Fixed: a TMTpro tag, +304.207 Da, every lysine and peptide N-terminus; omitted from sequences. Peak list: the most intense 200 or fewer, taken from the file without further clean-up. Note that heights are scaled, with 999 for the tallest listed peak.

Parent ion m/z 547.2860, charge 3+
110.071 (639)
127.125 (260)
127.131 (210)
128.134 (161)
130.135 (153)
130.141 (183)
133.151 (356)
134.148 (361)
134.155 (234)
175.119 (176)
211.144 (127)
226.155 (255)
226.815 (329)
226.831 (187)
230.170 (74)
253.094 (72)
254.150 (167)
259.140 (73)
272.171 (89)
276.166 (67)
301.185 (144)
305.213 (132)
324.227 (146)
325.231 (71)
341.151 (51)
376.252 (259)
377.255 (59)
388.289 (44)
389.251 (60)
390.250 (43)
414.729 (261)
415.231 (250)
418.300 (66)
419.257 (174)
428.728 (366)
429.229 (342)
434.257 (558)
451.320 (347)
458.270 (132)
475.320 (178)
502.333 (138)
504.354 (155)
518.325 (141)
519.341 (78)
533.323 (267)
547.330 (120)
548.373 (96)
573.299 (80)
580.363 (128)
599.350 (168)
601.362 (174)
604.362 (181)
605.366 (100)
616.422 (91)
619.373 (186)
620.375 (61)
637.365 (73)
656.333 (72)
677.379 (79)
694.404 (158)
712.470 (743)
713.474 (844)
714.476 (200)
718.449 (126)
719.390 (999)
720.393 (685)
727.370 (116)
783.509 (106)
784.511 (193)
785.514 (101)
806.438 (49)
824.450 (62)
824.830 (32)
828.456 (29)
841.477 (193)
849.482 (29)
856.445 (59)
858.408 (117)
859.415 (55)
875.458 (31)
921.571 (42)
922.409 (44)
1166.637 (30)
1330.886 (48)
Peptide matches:
#1 NVTVMAM(ox)DSVPR	0.90
Precursor mass error: -2.0 ppm
Cleavages seen: 9 of 11
Measured neutral mass: 1638.836 Da
Residues whose order the peaks leave open: A6-M7, S9-V10
Fragment assignments:
ion	m/z
tag reporter	127.125
tag reporter	127.131
tag reporter	128.134
tag reporter	130.135
tag reporter	130.141
tag reporter	133.151
tag reporter	134.148
tag reporter	134.155
y1	175.119
y2	272.171
cleaved tag	305.213
b1	419.257
y4	458.270
b2	518.325
y5	573.299
b3-H2O	601.362
b3	619.373
b3 isotope	620.375
y6-CH4SO	656.333
y7-CH4SO	727.370
b5	849.482
y8-CH4SO	858.408
y8-CH4SO isotope	859.415
y8	922.409
Probable co-eluting peptide: AVEDHAPILITR (3+, m/z 546.99): y2 276.166, y3 389.251, b2 475.320, y4 502.333, b3 604.362, y6 712.470, b4 719.390, y7 783.509, b5 856.445

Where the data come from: Proteolysis was carried out with trypsin. Data acquired on Orbitrap Fusion Lumos.